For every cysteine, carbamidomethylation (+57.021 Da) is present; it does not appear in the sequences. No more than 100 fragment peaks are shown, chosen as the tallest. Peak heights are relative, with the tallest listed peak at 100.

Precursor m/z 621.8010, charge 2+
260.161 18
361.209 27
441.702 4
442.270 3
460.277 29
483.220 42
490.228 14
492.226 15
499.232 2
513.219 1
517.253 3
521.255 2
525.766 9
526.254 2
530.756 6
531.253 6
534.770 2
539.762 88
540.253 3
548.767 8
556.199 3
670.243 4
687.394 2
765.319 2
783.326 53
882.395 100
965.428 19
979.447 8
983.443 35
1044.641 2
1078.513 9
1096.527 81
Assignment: SHSDENIVTLQ - 99%
PTMs: none
Elemental formula: C51H83N15O21
Calculated monoisotopic mass: 1241.5888 Da
Bonds covered: 6 of 10
Species: Plasmodium falciparum
Observed mass: 1241.587 Da
Cleavage: one end was not made by the enzyme
Identified fragments: y2+ +LQ = 260.161, y3+ +T = 361.209, y4+ +V = 460.277, b5+ = 556.199, b6+ +N = 670.243, b7+ +I = 783.326, b8+ +V = 882.395, b8++ = 441.702, b9+ +T = 983.443, b9++ = 492.226, b10+ +L = 1096.527, b10++ = 548.767, y4-H2O+ = 442.270, b7-H2O+ = 765.319, b9-H2O+ = 965.428, b9-H2O++ = 483.220, b10-H2O+ = 1078.513, b10-H2O++ = 539.762, b10-NH3++ = 540.253

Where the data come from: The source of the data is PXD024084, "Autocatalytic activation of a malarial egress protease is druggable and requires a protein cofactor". The sample was prepared from Plasmodium falciparum 3D7. Sample details: material: schizonts (in human erythrocytes); extract: anti-HA immunoprecipitate, SDS-PAGE gel band; fraction: gel band B. The peptides result from digestion with trypsin. For these measurements the instrument was Orbitrap Fusion Lumos and fragmentation was done by CID.